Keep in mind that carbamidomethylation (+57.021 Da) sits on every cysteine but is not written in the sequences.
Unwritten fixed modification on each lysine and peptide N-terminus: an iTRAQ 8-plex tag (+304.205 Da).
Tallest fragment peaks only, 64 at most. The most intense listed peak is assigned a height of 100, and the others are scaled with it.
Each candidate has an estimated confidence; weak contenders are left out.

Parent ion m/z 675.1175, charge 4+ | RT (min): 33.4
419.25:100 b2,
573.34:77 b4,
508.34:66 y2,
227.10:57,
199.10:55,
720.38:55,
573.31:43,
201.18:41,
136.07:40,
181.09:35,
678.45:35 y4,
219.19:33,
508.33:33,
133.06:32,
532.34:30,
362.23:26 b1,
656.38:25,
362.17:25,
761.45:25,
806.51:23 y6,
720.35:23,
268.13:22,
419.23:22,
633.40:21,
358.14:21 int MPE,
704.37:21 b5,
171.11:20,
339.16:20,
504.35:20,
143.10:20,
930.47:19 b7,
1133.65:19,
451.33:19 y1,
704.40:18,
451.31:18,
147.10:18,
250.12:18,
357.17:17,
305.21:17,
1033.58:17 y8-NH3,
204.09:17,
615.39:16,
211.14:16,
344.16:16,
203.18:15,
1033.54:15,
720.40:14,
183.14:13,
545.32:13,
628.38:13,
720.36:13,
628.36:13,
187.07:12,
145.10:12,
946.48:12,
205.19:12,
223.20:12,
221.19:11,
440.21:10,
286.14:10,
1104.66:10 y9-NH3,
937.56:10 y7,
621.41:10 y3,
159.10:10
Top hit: GGPGMPEM[+15.9949]LTPTSAIMGAGLGK, probability 75% / GGPGMPEMLTPTSAIM[+15.9949]GAGLGK, probability 15% / GGPGM[+15.9949]PEMLTPTSAIMGAGLGK, probability 5%
Localization is not certain.
Observed mass: 2696.441 Da

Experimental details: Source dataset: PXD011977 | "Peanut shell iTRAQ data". The specimen is from Arachis hypogaea. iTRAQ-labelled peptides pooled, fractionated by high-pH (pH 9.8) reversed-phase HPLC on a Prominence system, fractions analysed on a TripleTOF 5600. Sample details: run type: fraction series; material: shell; extract: high-pH reversed-phase peptide fraction; itraq channels: mixed treatment conditions. Cleaved with trypsin. The mass spectrometer used for acquisition was TripleTOF 5600.